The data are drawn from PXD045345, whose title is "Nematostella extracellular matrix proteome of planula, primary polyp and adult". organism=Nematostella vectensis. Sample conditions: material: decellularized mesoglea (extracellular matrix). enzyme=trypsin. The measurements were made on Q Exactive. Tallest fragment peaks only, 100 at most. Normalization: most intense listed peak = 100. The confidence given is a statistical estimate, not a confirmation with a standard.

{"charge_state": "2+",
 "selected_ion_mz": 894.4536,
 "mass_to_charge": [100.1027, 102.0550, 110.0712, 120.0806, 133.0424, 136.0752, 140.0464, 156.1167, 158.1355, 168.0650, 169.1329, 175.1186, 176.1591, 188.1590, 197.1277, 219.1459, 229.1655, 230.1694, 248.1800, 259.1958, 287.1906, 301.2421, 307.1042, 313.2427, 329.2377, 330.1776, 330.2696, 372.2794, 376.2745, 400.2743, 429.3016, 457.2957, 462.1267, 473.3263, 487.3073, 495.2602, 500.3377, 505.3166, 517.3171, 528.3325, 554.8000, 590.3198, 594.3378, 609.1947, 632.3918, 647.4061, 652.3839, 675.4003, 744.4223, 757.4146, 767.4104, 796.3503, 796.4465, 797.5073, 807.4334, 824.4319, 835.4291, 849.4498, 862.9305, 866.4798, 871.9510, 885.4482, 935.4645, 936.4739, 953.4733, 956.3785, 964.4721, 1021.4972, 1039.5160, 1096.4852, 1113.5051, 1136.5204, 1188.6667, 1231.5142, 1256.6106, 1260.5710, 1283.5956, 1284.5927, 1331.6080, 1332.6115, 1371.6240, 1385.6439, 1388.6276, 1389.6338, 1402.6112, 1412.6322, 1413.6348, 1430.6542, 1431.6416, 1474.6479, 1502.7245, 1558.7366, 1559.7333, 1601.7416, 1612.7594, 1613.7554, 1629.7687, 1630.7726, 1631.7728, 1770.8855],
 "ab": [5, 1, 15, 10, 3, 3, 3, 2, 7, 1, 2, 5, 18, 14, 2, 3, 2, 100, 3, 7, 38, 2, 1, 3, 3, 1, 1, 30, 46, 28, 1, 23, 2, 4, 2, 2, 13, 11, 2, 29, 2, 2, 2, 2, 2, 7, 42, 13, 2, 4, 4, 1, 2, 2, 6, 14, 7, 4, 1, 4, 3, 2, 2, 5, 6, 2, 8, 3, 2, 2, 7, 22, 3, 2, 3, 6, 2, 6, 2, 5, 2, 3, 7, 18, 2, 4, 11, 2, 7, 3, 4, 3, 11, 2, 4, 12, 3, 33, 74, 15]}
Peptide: [TMT6plex]-GIGAFC[Carbamidomethyl]EGDFEK[TMT6plex]
Confidence: high
PTMs: a TMT 6/10/11-plex tag on the N-terminus, carbamidomethylation on C6 and a TMT 6/10/11-plex tag on K12 | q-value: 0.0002 | Species: Nematostella vectensis
What each peak is: Imm-E 102.06, Imm-F 120.08, Imm-C(cam) 133.04, intact tag 230.17, a1 259.20, b1 287.19, a2 372.28, y1 376.27, b2 400.27, a3 429.30, b3 457.30, C[Carbamidomethyl]EGD internal 462.13, y2-18 487.31, a4 500.34, y2 505.32, b4 528.33, a5 647.41, y3 652.38, b5 675.40, y4 767.41, a6 807.43, y5 824.43, b6 835.43, precursor-18^2 885.45, y6-18 935.46, a7 936.47, y6 953.47, b7 964.47, b8 1021.50, y7-17 1096.49, y7 1113.51, b9 1136.52, y8 1260.57, b10 1283.60, y9 1331.61, y10 1388.63, b11 1412.63